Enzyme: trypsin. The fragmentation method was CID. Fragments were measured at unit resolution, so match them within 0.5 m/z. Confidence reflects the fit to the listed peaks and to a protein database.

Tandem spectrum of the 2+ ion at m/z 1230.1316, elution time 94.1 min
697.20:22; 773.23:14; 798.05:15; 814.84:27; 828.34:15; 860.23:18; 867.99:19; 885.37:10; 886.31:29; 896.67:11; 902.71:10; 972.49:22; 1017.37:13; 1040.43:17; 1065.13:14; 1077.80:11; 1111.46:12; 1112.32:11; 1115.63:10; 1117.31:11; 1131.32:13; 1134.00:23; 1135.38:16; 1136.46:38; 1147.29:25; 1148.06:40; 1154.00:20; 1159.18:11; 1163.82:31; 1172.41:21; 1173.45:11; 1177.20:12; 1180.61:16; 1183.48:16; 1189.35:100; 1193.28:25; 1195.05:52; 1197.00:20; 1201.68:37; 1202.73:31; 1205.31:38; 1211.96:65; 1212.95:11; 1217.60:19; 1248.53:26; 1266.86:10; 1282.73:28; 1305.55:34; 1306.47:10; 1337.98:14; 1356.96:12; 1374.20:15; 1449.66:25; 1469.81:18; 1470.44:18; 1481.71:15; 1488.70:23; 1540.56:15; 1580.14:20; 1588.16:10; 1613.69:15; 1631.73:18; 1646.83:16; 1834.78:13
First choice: ADLLVLLSDVDGLYSGPPSEPSSK
How sure: probable
Also possible: none
Modified residues: none; Elemental formula: C109H175N25O39; Monoisotopic mass: 2458.2479 Da; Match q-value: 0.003; Measured neutral mass: 2458.249 Da
Peak identities: 828.34: y8 | 885.37: y9 | 972.49: y10 | 1135.38: y11 | 1248.53: y12 | 1305.55: y13 | 1834.78: y18 | 1195.05: y23^2+ | 1631.73: b16 | 1136.46: b11-H2O | 1469.81: b14-H2O | 1613.69: b16-H2O | 1306.47: y13 isotope